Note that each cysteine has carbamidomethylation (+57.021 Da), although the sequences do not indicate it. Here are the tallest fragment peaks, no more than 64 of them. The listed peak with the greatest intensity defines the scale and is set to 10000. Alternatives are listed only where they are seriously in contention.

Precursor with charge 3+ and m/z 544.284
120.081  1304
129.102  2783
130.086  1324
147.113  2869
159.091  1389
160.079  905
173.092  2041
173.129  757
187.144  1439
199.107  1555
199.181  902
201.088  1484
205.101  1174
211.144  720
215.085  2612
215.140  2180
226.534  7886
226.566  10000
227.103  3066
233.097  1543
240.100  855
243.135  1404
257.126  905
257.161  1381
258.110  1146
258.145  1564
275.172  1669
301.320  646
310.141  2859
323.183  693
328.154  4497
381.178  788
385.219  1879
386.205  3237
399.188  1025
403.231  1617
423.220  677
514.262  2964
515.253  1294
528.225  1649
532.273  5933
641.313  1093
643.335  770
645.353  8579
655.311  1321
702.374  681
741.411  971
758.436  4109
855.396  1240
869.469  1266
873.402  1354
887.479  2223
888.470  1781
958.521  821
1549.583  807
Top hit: MTLPETAELLEQQK
Assignment confidence: 0.99
Alternative assignments: none
Modified residues: none; Share of listed intensity explained: 66%; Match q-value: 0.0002; Residues whose order the peaks leave open: M1-T2, P4-T6
Assignments: y1-H2O (129.102); y1-NH3 (130.086); y1 (147.113); int TA (173.092); int TL-CO (187.144); int PE-CO (199.107); int AE (201.088); a2 (205.101); int LP (211.144); b2-H2O (215.085); int TL (215.140); int PE (227.103); b2 (233.097); int EQ-H2O (240.100); int EL (243.135); int QQ (257.126); y2-H2O (257.161); int EQ (258.110); y2-NH3 (258.145); y2 (275.172); y5^2 (323.183); y3-H2O (385.219); y3-NH3 (386.205); int PETA (399.188); y3 (403.231); y4-H2O (514.262); y4 (532.273); int PETAEL (641.313); y11^2 (643.335); y5 (645.353); b6-H2O (655.311); y6-NH3 (741.411); y6 (758.436); b8-H2O (855.396); y7-H2O (869.469); b8 (873.402); y7 (887.479); y8 (958.521)

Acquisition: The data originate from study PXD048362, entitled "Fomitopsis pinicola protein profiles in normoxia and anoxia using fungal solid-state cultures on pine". Sample organism: Fomitopsis pinicola. Digestion of the proteins employed trypsin. What were the spectra measured on? Orbitrap Exploris 480.